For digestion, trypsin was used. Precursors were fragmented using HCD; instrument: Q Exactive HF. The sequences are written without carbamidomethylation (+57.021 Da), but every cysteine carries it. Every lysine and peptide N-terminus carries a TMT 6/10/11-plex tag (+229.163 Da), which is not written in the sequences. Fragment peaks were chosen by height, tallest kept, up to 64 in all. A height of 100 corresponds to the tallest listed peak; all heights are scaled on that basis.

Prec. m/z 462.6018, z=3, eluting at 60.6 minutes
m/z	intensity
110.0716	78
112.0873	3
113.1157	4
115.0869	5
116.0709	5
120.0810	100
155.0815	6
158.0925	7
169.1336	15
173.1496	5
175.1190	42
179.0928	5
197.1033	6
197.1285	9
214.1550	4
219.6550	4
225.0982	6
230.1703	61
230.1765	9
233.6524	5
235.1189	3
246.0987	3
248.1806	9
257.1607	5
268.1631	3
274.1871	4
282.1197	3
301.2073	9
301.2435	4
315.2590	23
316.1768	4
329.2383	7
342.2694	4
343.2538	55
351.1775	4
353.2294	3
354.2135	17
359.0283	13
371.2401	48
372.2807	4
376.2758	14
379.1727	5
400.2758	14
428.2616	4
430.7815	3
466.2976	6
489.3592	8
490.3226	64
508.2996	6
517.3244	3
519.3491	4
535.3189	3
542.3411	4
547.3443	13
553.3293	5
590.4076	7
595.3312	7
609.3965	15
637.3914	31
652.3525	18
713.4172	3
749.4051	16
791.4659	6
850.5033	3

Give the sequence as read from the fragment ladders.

The uncharged mass of the precursor at m/z 462.6018 (3+) is 1384.784 Da.

y series, C-terminal end first, starting from the mass of water plus a proton (19.018):
y1 175.1190: +156.1012 = R
y2 274.1871: +99.0681 = V
y3 371.2401: +97.0530 = P
y4 508.2996: +137.0595 = H
y5 595.3312: +87.0316 = S
y6 652.3525: +57.0213 = G
y7 749.4051: +97.0526 = P
The gap from the last y ion to the whole peptide (MH+) is 636.39, which corresponds to a gap, left open

b series, read from the N-terminus, starting from a proton (1.007):
b1 343.2538: +342.2465 = L/I with the terminal +229.16
b2 490.3226: +147.0688 = F
b3 637.3914: +147.0688 = F
b5 791.4659: +154.0745 = a gap consistent with G + P

IFFPGSHPVR, calculated mass 1384.782 Da, is the peptide that was matched. The steps do not tell L from I, so the letters chosen there are not shown by the ladders.

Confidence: 0.99
Matched peaks: 175.1190 [y1]; 274.1871 [y2]; 371.2401 [y3]; 508.2996 [y4]; 595.3312 [y5]; 652.3525 [y6]; 749.4051 [y7]; 343.2538 [b1]; 490.3226 [b2]; 637.3914 [b3]; 791.4659 [b5]; 158.0925 [y1-NH3]; 257.1607 [y2-NH3]; 353.2294 [y3-H2O]; 354.2135 [y3-NH3]; 315.2590 [a1]; 609.3965 [a3]; 155.0815 [int PG]; 169.1336 [int PV-CO]; 197.1033 [int SH-CO]; 197.1285 [int PV]; 225.0982 [int SH]; 235.1189 [int HP]; 282.1197 [int GSH]; 379.1727 [int PGSH]; 110.0716 [imm. H]; 112.0873 [imm. R-NH3]; 120.0810 [imm. F]; 230.1703 [tag ion]